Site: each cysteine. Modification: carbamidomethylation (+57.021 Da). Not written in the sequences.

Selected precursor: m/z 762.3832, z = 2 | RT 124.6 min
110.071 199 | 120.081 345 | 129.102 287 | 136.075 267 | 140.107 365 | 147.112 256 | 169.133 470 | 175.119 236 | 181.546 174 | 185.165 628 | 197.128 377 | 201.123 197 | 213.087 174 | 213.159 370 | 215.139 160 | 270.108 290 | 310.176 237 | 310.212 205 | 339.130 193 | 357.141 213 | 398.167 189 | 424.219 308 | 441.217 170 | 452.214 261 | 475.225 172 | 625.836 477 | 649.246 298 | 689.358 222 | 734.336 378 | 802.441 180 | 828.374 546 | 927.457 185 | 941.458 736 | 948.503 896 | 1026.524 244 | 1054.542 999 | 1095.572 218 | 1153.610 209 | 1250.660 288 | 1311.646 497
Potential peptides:
- EGSPVLLNCLMYK [0.99]
PTMs: only the fixed ones | Calculated monoisotopic mass: 1522.7524 Da | Precursor mass error: -0.3 ppm | Intensity explained: 38% | Protein match: Dolichyl-diphosphooligosaccharide--protein glycosyltransferase subunit STT3A (STT3A, P46977) | Protein positions: 629-641 | Measured neutral mass: 1522.752 Da | Stretches of unproven order: E1-S3, N8-L10
Marked peaks: y1-H2O = 129.102, imm. Y = 136.075, y1 = 147.112, y2 = 310.176, int(PVL) = 310.212, y3 = 441.217, b5-H2O = 452.214, y10++ = 625.836, y6 = 828.374, y7 = 941.458, y8 = 1054.542, y9 = 1153.610, y10 = 1250.660

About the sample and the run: Species listed for the study: Escherichia coli and Homo sapiens. Live, formaldehyde-fixed or fixed+permeabilized A549 cells labeled with 1 mM NHS ester for 30 min, Tris-quenched, formaldehyde reversed by boiling, SP3 cleanup, trypsin digest, C18 ZipTip; nanoLC C18 50 cm, Orbitrap Eclipse DDA stepped HCD. For digestion, trypsin was used. Spectra were recorded on Orbitrap Eclipse using HCD fragmentation.